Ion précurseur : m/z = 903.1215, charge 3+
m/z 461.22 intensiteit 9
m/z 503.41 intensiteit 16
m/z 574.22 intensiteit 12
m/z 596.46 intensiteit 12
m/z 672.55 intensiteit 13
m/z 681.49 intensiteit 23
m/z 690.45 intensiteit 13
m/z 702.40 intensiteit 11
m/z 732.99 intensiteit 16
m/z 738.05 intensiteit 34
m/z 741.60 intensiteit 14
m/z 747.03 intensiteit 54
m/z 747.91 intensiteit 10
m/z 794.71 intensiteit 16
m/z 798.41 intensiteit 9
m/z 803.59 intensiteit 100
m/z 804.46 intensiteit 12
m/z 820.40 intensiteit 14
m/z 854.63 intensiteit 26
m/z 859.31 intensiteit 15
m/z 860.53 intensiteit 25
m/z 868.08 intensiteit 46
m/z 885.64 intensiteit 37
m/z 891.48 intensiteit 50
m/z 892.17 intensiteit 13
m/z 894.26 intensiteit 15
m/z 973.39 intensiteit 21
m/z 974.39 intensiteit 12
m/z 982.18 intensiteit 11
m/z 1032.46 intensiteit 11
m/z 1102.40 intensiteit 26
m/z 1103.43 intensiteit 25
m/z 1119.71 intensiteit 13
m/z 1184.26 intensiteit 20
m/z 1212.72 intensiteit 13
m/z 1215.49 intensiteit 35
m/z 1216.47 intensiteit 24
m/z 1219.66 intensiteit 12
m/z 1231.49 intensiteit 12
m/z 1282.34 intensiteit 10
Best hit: LRHEFHK[Carbamidomethyl]WSTIIENNFQEGHK
Posterior probability: 50%
Alternatives: LRHEFH[Carbamidomethyl]KWSTIIENNFQEGHK (confidence 15%); LRH[Carbamidomethyl]EFHKWSTIIENNFQEGHK (confidence 15%); anything else (confidence 20%)
Fragment annotation under the best match:
| m/z | ion |
|---|---|
| 803.59 | b(12)^2 |
| 747.03 | b(11)^2 |
| 868.08 | b(13)^2 |
| 1215.49 | y(10) |
| 738.05 | b(11)-18^2 |
| 1102.40 | y(9) |
| 854.63 | b(20)^3 |
| 1216.47 | y(10) 13C |
| 681.49 | b(10)-18^2 |
| 973.39 | y(8) |
| 1184.26 | b(18)^2 |
| 503.41 | b(7)^2 |
| 859.31 | y(7) |
| 820.40 | b(6) |
| 1119.71 | b(17)^2 |
| 1212.72 | b(19)^2 |
| 690.45 | b(10)^2 |
| 1219.66 | y(19)^2 |
| 596.46 | b(8)^2 |
| 974.39 | y(8) 13C |
| 982.18 | b(15)^2 |

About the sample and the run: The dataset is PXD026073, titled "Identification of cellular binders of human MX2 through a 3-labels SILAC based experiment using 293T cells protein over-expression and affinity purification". This one is from Homo sapiens. Sample conditions: strain: 293T; material: cell lysate; extract: streptavidin affinity purification. Digestion protease: trypsin. The peptides were measured on LTQ Orbitrap Velos. MS2 resolution: low (0.5 m/z tolerance).